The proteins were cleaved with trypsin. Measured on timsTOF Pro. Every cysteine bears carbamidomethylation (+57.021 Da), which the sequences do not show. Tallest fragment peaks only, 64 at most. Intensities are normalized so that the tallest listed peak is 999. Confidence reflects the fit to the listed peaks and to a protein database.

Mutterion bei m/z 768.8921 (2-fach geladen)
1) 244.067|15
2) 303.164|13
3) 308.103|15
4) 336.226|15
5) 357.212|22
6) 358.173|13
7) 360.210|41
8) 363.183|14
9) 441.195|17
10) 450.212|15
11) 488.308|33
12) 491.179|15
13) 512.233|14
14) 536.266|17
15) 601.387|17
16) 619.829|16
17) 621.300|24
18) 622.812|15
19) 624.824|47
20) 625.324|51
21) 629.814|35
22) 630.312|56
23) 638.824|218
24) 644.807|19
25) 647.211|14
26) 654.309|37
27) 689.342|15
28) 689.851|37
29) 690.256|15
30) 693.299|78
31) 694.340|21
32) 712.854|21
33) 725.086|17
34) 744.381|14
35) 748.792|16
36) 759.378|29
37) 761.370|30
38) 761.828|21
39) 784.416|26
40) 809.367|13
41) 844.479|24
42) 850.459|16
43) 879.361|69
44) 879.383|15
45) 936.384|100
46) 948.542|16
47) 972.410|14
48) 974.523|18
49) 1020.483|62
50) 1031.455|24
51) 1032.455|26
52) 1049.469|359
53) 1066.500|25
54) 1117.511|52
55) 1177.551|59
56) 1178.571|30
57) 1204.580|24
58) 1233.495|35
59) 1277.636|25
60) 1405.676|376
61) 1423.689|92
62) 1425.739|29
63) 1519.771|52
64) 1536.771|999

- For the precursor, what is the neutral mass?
  A neutral mass of 1535.770 Da follows from (m/z − 1.00728) × 2.

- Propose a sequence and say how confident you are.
  KGFCAEGEGLKVEI (confidence 99%)

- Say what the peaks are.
  360.210 [y3 +VEI] | 488.308 [y4 +K] | 601.387 [y5 +L] | 844.479 [y8 +GEG] | 1204.580 [y11 +CAE] | 693.299 [b6] | 879.361 [b8 +GE] | 936.384 [b9 +G] | 1049.469 [b10 +L] | 1177.551 [b11 +K] | 638.824 [b12^2+ +V] | 1405.676 [b13 +E] | 1031.455 [b10-H2O] | 1032.455 [b10-NH3] | 629.814 [b12-H2O^2+] | 630.312 [b12-NH3^2+] | 694.340 [b13-H2O^2+] | 1536.771 [parent] | 308.103 [internal-FC] | 357.212 [internal-KVE]

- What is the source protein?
  Apolipoprotein M (LOC116050960, A0A8D0ASB1, Sander lucioperca), residues 287 to 300.

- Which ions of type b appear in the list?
  b6, b8, b9, b10, b11, b12 and b13.

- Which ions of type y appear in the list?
  y3, y4, y5, y8 and y11.